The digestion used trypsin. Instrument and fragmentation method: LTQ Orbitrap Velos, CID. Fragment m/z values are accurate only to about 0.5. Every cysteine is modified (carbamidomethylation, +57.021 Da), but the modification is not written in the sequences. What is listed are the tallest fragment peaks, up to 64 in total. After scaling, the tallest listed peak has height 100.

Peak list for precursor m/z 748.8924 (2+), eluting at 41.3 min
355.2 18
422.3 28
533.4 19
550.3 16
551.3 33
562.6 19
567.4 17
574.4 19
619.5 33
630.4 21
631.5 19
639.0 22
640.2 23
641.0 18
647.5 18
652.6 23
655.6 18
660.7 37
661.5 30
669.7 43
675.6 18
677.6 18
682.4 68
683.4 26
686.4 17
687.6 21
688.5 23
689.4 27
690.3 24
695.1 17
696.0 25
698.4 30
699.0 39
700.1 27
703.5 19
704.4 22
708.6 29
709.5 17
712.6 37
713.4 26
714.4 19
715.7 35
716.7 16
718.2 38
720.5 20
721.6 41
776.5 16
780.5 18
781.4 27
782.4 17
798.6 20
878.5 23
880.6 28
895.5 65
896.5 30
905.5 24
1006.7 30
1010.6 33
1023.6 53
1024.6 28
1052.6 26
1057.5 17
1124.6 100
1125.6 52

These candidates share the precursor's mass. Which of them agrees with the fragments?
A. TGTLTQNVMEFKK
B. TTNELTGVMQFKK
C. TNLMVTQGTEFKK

TGTLTQNVMEFKK, candidate A.

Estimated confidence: high
Peak annotations: 355.2 b4-H2O; 422.3 y3; 533.4 y4-H2O; 551.3 y4; 574.4 a6; 619.5 y10^2+; 682.4 y5; 683.4 y5 iso1; 698.4 b7-H2O or y12^2+; 781.4 y6; 782.4 y6 iso1; 878.5 y7-NH3; 895.5 y7; 896.5 y7 iso1; 1023.6 y8; 1024.6 y8 iso1; 1057.5 b10-H2O; 1124.6 y9; 1125.6 y9 iso1